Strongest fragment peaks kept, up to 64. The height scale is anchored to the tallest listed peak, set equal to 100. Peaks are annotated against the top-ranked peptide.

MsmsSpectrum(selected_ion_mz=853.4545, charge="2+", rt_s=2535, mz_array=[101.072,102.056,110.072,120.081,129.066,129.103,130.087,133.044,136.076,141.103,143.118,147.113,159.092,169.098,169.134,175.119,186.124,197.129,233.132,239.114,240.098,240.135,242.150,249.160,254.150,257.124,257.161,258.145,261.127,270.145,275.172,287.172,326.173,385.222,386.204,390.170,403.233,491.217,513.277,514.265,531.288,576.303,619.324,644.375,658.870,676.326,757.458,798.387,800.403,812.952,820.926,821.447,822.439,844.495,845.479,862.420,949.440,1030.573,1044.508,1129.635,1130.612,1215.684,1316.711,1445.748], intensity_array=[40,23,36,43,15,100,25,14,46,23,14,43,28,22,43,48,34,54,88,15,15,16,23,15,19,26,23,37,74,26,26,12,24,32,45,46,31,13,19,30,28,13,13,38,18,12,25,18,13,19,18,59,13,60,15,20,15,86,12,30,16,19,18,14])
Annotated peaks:
147.113	y1
275.172	y2
403.233	y3
531.288	y4
644.375	y5
757.458	y6
844.495	y7
1030.573	y8
1215.684	y9
1316.711	y10
658.870	y10²⁺
261.127	b2
390.170	b3
491.217	b4
676.326	b5
862.420	b6
949.440	b7
129.103	y1-H2O
130.087	y1-NH3
257.161	y2-H2O
258.145	y2-NH3
385.222	y3-H2O
386.204	y3-NH3
513.277	y4-H2O
514.265	y4-NH3
197.129	b2-CH4SO
326.173	b3-CH4SO
1044.508	b8-H2O
233.132	a2
821.447	prec-CH4SO²⁺
242.150	int. LQ
257.124	int. QQ
287.172	int. TK[+57.0215]
101.072	imm. Q
102.056	imm. E
159.092	imm. W
Top hit: M[+15.9949]LETK[+57.0215]WSLLQQQK
Estimated probability: 90%
Not ruled out: none
Error: +4.4 ppm
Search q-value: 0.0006
Neutral mass: 1704.894 Da
Stretches of unproven order: M1-L2

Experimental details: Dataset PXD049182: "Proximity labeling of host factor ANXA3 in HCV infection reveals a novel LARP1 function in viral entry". Experimental condition: organism: Homo sapiens; hepatitis C virus; strain: Huh7.5; material: cell lysate streptavidin pull-down; extract: biotinylated proteins, streptavidin enrichment, in-gel trypsin digest. Protein cleavage by trypsin. Instrument = Q Exactive; fragmentation = HCD.